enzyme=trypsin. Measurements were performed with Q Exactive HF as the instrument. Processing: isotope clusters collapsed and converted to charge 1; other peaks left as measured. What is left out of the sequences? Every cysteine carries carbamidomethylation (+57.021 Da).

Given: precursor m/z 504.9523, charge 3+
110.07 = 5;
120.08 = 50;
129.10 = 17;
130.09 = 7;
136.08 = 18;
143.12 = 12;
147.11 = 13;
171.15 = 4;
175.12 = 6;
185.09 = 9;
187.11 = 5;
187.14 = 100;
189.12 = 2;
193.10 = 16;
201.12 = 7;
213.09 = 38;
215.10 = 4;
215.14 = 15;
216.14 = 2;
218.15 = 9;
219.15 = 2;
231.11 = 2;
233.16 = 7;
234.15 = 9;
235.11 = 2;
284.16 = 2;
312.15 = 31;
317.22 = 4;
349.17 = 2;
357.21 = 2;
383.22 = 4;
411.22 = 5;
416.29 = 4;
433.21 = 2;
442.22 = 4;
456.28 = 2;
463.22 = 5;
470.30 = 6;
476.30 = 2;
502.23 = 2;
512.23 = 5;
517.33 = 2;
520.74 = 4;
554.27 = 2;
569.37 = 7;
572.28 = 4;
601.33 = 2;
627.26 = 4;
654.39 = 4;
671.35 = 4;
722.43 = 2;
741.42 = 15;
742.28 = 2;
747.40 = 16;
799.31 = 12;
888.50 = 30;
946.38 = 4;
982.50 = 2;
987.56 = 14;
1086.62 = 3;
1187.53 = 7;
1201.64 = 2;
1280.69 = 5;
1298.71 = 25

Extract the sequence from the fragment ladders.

For the precursor at m/z 504.9523 in charge state 3+, the neutral mass is 1511.835 Da.

y series, read from the C-terminus, beginning at water plus a proton (19.018):
y1 147.11: +128.09 = K
y2 218.15: +71.04 = A
y3 317.22: +99.07 = V
y4 416.29: +99.07 = V
y5 517.33: +101.04 = T
y6 654.39: +137.06 = H
y7 741.42: +87.03 = S
y8 888.50: +147.08 = F
y9 987.56: +99.06 = V
y10 1086.62: +99.06 = V
y12 1298.71: +212.09 = a gap (could be D + P, in either order)
Subtract the last y ion from the whole peptide (MH+): 214.13 = a gap (could be L/I + T, in either order)

Putting the steps together: (214.13 Da)(212.09 Da)VVFSHTVVAK. This is not a full sequence.

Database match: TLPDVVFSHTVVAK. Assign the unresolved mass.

TL accounts for the 214.13 gap (calc. 214.132).
PD accounts for the 212.09 gap (calc. 212.080).
Calculated mass 1511.835 Da; observed 1511.835 Da.

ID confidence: 0.99
What each peak is:
187.14 a2
120.08 immonium F
213.09 internal PD
312.15 internal PDV
888.50 y8
1298.71 y12
129.10 y1-H2O
215.14 b2
741.42 y7
987.56 y9
147.11 y1
185.09 internal PD-CO
218.15 y2
201.12 y2-NH3
130.09 y1-NH3
1280.69 y12-H2O
411.22 internal PDVV
110.07 immonium H
187.11 internal DV-CO
215.10 internal DV
317.22 y3
654.39 y6
416.29 y4
1086.62 y10
517.33 y5
601.33 y11++
235.11 internal FS